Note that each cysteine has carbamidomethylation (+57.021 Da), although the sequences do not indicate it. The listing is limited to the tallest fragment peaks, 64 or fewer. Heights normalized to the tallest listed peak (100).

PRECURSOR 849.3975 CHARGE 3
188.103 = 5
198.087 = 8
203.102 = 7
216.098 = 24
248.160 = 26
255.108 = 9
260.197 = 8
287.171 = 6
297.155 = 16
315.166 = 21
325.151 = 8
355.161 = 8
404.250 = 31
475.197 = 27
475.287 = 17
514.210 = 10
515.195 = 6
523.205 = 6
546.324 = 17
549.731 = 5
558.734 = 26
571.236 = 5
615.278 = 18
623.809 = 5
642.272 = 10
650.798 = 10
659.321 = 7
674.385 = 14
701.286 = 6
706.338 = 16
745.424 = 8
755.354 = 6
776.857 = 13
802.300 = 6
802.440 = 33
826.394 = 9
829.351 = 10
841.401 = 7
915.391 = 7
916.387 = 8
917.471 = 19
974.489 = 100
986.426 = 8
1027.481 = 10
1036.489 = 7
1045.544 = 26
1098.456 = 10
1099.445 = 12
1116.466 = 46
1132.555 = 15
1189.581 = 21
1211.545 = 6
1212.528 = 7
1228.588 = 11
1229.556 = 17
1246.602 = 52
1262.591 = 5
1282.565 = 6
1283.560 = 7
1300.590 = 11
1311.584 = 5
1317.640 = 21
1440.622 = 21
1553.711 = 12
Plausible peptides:
1. NTVCPEQSEALAGGSAGDGAQAAGVTK [high]
Formula: C102H168N32O42S; Theoretical neutral mass: 2545.1715 Da; Mass error: -0.3 ppm; Share of listed intensity explained: 76%; Bond coverage: 21 of 26; Protein: Zinc finger protein 687 (ZNF687, Q8N1G0); Taxon: Homo sapiens
Peak labels: a2 at 188.103; b2-H2O at 198.087; b2 at 216.098; y2 at 248.160; a3 at 287.171; b3-H2O at 297.155; b3 at 315.166; int. PEQ at 355.161; y4 at 404.250; b4 at 475.197; y5 at 475.287; int. CPEQ at 515.195; y6 at 546.324; int. PEQSE at 571.236; y15^2+ at 623.809; int. PEQSEA at 642.272; y16^2+ at 659.321; y7 at 674.385; b6 at 701.286; y8 at 745.424; y9 at 802.440; b7 at 829.351; b8 at 916.387; y10 at 917.471; y11 at 974.489; y23-H2O^2+ at 1027.481; y23^2+ at 1036.489; y12 at 1045.544; b10-H2O at 1098.456; b10-NH3 at 1099.445; b10 at 1116.466; y13 at 1132.555; y14 at 1189.581; b11-H2O at 1211.545; b11-NH3 at 1212.528; y15-H2O at 1228.588; b11 at 1229.556; y15 at 1246.602; b12-H2O at 1282.565; b12-NH3 at 1283.560; b12 at 1300.590; y16 at 1317.640

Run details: Source organism: Homo sapiens. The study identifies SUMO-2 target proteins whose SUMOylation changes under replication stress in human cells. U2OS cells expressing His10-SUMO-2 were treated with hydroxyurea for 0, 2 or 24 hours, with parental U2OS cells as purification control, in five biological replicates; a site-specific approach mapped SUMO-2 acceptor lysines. Recorded for this sample: strain: U2OS; treatment: hydroxyurea; time: 24 h; extract: His10-SUMO-2 conjugate purification (denaturing). Peptides were generated by digestion with trypsin. For these spectra the fragmentation method was HCD.